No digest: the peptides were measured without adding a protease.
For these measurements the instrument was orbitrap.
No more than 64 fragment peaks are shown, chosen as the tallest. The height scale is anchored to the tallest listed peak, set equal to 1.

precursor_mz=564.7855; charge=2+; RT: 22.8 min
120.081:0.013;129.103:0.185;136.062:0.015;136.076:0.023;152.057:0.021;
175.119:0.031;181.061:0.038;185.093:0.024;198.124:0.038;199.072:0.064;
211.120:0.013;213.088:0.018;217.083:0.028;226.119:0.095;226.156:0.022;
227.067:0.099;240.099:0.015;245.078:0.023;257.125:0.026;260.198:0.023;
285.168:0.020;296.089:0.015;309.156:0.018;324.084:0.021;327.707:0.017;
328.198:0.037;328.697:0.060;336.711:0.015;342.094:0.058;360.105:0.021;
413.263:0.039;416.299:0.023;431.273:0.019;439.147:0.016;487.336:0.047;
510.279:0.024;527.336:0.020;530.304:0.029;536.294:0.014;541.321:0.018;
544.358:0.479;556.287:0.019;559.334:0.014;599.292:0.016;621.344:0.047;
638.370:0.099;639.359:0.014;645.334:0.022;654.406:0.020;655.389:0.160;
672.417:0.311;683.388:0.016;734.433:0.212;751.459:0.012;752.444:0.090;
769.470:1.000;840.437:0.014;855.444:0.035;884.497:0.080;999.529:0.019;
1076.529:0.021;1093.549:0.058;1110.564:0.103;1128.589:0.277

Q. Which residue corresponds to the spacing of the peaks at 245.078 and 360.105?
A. Observed 115.027, residue mass 115.027, matched to aspartate (D).

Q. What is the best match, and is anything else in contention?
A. EDDPQGARKI
Probability: 0.99

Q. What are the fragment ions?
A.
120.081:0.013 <?>;129.103:0.185 <?>;136.062:0.015 <?>;136.076:0.023 <?>;152.057:0.021 <?>;
175.119:0.031 <?>;181.061:0.038 <?>;185.093:0.024 <internal-DP-CO>;198.124:0.038 <internal-PQ-CO>;199.072:0.064 <?>;
211.120:0.013 <?>;213.088:0.018 <internal-DP>;217.083:0.028 <a2>;226.119:0.095 <internal-PQ>;226.156:0.022 <?>;
227.067:0.099 <b2-H2O>;240.099:0.015 <?>;245.078:0.023 <b2>;257.125:0.026 <internal-QGA>;260.198:0.023 <y2>;
285.168:0.020 <internal-GAR>;296.089:0.015 <?>;309.156:0.018 <?>;324.084:0.021 <?>;327.707:0.017 <?>;
328.198:0.037 <y6-NH3²⁺>;328.697:0.060 <?>;336.711:0.015 <y6²⁺>;342.094:0.058 <b3-H2O>;360.105:0.021 <b3>;
413.263:0.039 <internal-GARK>;416.299:0.023 <y3>;431.273:0.019 <?>;439.147:0.016 <b4-H2O>;487.336:0.047 <y4>;
510.279:0.024 <internal-PQGAR>;527.336:0.020 <y5-NH3>;530.304:0.029 <?>;536.294:0.014 <?>;541.321:0.018 <?>;
544.358:0.479 <y5>;556.287:0.019 <?>;559.334:0.014 <?>;599.292:0.016 <?>;621.344:0.047 <?>;
638.370:0.099 <internal-PQGARK>;639.359:0.014 <?>;645.334:0.022 <?>;654.406:0.020 <?>;655.389:0.160 <y6-NH3>;
672.417:0.311 <y6>;683.388:0.016 <?>;734.433:0.212 <?>;751.459:0.012 <?>;752.444:0.090 <y7-NH3>;
769.470:1.000 <y7>;840.437:0.014 <?>;855.444:0.035 <?>;884.497:0.080 <y8>;999.529:0.019 <y9>;
1076.529:0.021 <?>;1093.549:0.058 <?>;1110.564:0.103 <?>;1128.589:0.277 <?>

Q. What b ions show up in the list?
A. b2 and b3.

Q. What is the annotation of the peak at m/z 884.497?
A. The ion y8 gives the peak at m/z 884.497; it corresponds to the last 8 residues (DPQGARKI), charge 1+.

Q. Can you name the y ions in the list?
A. y2, y3, y4, y5, y6, y7, y8 and y9.

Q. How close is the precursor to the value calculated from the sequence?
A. Against the calculated m/z of 564.7858, the error is -0.6 ppm.